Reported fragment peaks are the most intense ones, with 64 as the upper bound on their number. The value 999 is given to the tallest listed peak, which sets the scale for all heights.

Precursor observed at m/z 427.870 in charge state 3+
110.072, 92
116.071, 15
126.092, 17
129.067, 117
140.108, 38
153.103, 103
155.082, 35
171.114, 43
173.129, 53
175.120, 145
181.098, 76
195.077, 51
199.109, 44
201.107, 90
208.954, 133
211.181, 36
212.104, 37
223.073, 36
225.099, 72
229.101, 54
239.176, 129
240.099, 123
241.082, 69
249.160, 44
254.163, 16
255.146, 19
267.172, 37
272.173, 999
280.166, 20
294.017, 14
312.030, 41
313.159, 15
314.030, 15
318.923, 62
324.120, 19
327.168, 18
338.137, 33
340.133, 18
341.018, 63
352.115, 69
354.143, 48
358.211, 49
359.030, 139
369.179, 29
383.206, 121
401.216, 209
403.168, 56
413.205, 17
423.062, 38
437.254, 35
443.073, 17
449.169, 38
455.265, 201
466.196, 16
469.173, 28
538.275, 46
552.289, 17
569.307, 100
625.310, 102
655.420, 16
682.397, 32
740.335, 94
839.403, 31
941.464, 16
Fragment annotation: 110.072 -> imm H, 171.114 -> internal-PT-CO, 175.120 -> y1+, 181.098 -> b2-CH4SO+, 199.109 -> internal-PT, 225.099 -> internal-SH, 254.163 -> y2-H2O+, 255.146 -> y2-NH3+, 272.173 -> y2+, 313.159 -> y5++, 354.143 -> internal-SHE, 383.206 -> y3-H2O+, 401.216 -> y3+, 413.205 -> internal-PTVD, 469.173 -> internal-DSHE, 538.275 -> y4+, 625.310 -> y5+, 740.335 -> y6+, 839.403 -> y7+
Rank 1: PM(+15.99)PTVDSHEPR
Conf.: confident, 98%
Other contenders: none in contention
Elemental formula: C53H84N16O19S
Calculated mass: 1280.5819 Da
Matched intensity: 48%
Bond coverage: 7 of 10
Organism: Homo sapiens
Measured neutral mass: 1280.588 Da

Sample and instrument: Sample from Homo sapiens. The spectra were recorded with HCD fragmentation.